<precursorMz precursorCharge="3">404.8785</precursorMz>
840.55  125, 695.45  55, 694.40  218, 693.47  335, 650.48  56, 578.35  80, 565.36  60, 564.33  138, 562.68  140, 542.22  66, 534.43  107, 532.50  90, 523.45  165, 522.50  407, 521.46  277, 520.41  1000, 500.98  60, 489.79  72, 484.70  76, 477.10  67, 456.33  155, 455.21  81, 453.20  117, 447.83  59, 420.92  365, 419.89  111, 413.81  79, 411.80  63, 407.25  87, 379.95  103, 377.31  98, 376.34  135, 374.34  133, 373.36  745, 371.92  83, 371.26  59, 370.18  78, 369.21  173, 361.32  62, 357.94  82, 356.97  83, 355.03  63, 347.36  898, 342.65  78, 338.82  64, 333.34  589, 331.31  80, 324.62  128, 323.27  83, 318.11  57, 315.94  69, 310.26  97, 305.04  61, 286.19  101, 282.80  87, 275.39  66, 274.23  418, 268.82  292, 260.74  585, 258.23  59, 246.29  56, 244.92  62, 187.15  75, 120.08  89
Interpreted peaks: {"274.23": "y2", "373.36": "y3", "520.41": "y4", "260.74": "y4^2", "564.33": "b4", "282.80": "b4^2", "693.47": "b5", "347.36": "b5^2", "840.55": "b6", "420.92": "b6^2", "532.50": "y8-H2O^2", "411.80": "b6-H2O^2", "120.08": "immonium F", "374.34": "y3 13C", "521.46": "y4 13C", "565.36": "b4 13C"}
First choice: MREFEFVVR (high, 95%)
Modifications: none
Calculated mass: 1211.6121 Da
Backbone bonds with an ion: 4 of 8
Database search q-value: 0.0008
Stretches of unproven order: M1-F4, V8-R9

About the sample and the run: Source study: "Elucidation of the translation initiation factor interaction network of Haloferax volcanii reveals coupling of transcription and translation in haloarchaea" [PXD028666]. Sample origin: Haloferax volcanii. Digest: trypsin. Instrument: LTQ Orbitrap Velos, CID. Fragment masses are of low resolution, good to about 0.5 m/z.